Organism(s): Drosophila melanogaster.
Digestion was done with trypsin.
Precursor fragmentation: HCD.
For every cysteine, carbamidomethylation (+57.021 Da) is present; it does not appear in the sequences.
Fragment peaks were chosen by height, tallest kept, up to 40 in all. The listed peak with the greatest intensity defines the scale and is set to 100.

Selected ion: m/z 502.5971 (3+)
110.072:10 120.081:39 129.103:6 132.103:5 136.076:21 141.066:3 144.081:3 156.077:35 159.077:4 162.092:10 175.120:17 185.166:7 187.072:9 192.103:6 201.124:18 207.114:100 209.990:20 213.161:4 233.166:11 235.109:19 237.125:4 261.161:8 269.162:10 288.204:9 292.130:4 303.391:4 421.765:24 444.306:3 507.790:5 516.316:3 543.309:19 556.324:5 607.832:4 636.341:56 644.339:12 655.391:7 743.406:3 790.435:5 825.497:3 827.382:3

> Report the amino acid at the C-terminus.
R, that is, arginine.

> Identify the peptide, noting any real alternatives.
SFGEAGDGLVELRR (confidence 99%)

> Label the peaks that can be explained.
120.081 (Imm-F), 159.077 (int(GE-CO)), 175.120 (y1), 185.166 (int(LV-CO)), 187.072 (int(GE)), 207.114 (a2), 213.161 (int(LV)), 235.109 (b2), 292.130 (b3), 421.765 (y7^2+), 444.306 (y3), 507.790 (y9^2+), 543.309 (y10^2+), 556.324 (y4-NH3), 607.832 (y11^2+), 636.341 (y12^2+), 655.391 (y5-NH3), 825.497 (y7-NH3)

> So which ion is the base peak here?
Ion: a2. m/z: 207.114. Corresponds to the first 2 residues (SF), charge 1+, minus CO.

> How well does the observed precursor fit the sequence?
The deviation from the calculated m/z of 502.5951 is +4.0 ppm.

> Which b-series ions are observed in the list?
b2 and b3.

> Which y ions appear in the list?
y1, y3, y7, y9, y10, y11 and y12.